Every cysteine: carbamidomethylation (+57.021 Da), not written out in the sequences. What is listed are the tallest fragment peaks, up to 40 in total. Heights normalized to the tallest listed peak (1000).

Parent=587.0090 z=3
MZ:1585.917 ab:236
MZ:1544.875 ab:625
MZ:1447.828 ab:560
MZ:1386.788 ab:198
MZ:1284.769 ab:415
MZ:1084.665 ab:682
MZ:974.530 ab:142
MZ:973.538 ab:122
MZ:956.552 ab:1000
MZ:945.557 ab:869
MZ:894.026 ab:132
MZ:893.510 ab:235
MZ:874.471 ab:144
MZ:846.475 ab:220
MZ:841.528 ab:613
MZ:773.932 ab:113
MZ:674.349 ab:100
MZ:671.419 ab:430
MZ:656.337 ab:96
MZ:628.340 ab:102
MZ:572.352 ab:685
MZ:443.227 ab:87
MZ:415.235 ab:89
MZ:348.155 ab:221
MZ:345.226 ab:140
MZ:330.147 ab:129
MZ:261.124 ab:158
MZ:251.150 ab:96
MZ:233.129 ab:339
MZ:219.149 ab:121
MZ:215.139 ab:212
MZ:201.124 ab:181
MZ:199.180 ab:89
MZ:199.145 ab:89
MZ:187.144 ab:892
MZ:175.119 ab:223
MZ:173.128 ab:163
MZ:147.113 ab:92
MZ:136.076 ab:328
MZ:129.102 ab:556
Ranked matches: {"TLPYSIKDGLVVQVAR": "high, 99%"}
Formula: C80H135N21O23
Theoretical neutral mass: 1758.0040 Da
Mass error: +0.7 ppm
Explained intensity: 62%
Protein match: Slr1p (SLR1, A0A1D8PIP0)
Protein's organism: Candida albicans
Residues whose order the peaks leave open: T1-L2, S5-K7, G9-L10, V12-Q13, V14-A15
Ion assignments: y1 (175.119), y3 (345.226), y5 (572.352), y6 (671.419), y8 (841.528), y9 (956.552), y12 (1284.769), y13 (1447.828), y14 (1544.875), b2 (215.139), a2 (187.144), internal-SI-CO (173.128), internal-VV (199.145), internal-SI (201.124), internal-PY-CO (233.129), internal-PY (261.124), internal-PYS-H2O (330.147), internal-PYS (348.155), immonium Y (136.076)

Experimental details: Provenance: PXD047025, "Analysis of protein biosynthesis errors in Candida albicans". The sample analysed here came from Candida albicans. The study develops mass spectrometry and bioinformatics pipelines to detect low-level amino acid misincorporation across the Candida albicans proteome. It compares a wild-type strain with an engineered strain that misincorporates leucine at high levels at CUG codons. Each lysate was split into 8 gel fractions, and the fractions were reinjected using exclusion lists. Conditions of this sample: strain: T0; genotype: wild type; material: cells; medium: YPD; time: exponential phase (OD 1.0-1.5). Digestion protease: trypsin. MS/MS acquired on Q Exactive.